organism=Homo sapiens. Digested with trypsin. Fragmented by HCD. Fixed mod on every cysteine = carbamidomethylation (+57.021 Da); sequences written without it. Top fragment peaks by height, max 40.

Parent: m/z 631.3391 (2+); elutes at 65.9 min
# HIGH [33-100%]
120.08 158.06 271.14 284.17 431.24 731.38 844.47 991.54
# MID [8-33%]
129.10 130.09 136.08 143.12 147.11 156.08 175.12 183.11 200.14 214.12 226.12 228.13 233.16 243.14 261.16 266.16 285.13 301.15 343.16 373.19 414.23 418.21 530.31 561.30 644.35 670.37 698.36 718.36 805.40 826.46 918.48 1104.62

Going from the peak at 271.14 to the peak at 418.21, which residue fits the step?
The spacing of 147.07 matches phenylalanine (F), whose residue mass is 147.07.

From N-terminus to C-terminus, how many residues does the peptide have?
The peptide has 10 residues.

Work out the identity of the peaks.
147.11 = y1 +K; 284.17 = y2 +H; 431.24 = y3 +F; 530.31 = y4 +V; 644.35 = y5 +N; 731.38 = y6 +S; 844.47 = y7 +L; 991.54 = y8 +F; 1104.62 = y9 +L; 158.06 = b1 +[+43.0058]-N; 271.14 = b2 +L; 418.21 = b3 +F; 129.10 = y1-18; 130.09 = y1-17; 266.16 = y2-18; 826.46 = y7-18; 243.14 = a2; 214.12 = internal NV; 233.16 = internal LF-28; 261.16 = internal LF; 285.13 = internal FH; 301.15 = internal SNV; 414.23 = internal LSNV; 120.08 = imm. F

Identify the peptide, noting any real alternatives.
[+43.0058]-NLFLSNVFHK
Posterior probability: 99%

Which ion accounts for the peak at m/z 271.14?
m/z 271.14 corresponds to b2, i.e. the first 2 residues (NL), charge 1+.